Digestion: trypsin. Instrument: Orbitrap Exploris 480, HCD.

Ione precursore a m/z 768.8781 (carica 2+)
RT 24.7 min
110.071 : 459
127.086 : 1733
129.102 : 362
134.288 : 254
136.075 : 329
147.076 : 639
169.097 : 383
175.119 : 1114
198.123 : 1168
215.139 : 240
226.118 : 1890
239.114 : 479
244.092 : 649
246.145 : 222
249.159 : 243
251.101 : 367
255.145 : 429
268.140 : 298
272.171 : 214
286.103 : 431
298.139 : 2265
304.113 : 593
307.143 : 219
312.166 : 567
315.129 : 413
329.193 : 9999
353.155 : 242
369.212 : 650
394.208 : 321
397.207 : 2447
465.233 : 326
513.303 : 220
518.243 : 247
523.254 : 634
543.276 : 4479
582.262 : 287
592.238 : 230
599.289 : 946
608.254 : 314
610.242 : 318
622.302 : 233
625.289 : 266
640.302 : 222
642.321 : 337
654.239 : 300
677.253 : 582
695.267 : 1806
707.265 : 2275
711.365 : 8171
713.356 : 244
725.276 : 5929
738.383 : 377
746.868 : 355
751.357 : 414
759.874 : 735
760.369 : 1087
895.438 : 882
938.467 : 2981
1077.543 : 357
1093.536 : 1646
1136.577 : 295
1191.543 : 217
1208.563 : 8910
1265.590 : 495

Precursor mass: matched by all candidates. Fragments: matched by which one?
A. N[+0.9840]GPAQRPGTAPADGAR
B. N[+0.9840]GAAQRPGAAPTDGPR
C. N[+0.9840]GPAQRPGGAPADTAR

Best fit: B
Ion types: b and y; matched: 2 for A, 14 for B and 2 for C.

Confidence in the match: very strong
Assignments: int(AP) (169.097), y(1) (175.119), int(PGA) (226.118), b(3) (244.092), y(2)-NH3 (255.145), y(2) (272.171), y(3)-NH3 (312.166), b(4) (315.129), y(3) (329.193), int(PGAAP) (394.208), b(6)-NH3 (582.262), b(6) (599.289), y(6)-NH3 (625.289), y(6) (642.321), y(15)++ (711.365), y(7) (713.356), precursor-H2O++ (759.874), precursor-NH3++ (760.369), b(10) (895.438), y(10) (938.467), y(11)-NH3 (1077.543), b(12) (1093.536), b(13)-NH3 (1191.543), b(13) (1208.563), b(14) (1265.590)